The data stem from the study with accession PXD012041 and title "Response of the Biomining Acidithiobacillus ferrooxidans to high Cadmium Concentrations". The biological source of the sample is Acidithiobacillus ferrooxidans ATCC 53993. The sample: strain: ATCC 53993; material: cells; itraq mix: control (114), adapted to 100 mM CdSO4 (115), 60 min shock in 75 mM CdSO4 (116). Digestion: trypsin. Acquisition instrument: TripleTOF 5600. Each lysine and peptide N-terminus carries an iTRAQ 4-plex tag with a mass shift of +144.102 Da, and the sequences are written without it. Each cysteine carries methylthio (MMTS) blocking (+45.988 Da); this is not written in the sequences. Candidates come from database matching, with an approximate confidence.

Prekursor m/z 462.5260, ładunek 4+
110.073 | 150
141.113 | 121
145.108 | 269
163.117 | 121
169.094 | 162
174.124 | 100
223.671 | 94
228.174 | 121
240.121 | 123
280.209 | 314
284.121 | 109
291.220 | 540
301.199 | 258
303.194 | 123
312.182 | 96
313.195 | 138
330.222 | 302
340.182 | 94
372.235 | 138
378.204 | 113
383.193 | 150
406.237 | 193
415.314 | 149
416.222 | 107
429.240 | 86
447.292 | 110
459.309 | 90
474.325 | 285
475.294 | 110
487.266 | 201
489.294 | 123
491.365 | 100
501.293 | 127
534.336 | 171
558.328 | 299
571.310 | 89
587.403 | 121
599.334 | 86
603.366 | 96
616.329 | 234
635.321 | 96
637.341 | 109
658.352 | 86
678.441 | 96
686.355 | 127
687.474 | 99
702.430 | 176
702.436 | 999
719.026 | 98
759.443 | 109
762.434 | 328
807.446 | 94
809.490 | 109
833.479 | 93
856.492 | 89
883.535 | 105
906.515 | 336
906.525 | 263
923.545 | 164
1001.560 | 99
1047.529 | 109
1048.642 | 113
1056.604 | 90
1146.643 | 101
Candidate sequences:
1. GKIDPAAPMKDK, confident, 99%
Share of listed intensity explained: 32% | Bond coverage: 9 of 11 | Protein: Fructose-1,6-bisphosphatase (glpX, A0A2W1K1G0) | Species: Acidithiobacillus ferrooxidans | Order not fixed by the main ion series: G1-K2, P5-A6
Identified fragments: 145.108 -> intact tag | 284.121 -> DPA internal | 291.220 -> y1 | 406.237 -> y2 | 474.325 -> b2 | 489.294 -> y6^2 | 501.293 -> PMK internal | 587.403 -> b3 | 678.441 -> y3 | 702.436 -> b4 | 809.490 -> y4 | 906.525 -> y5 | 923.545 -> b7-18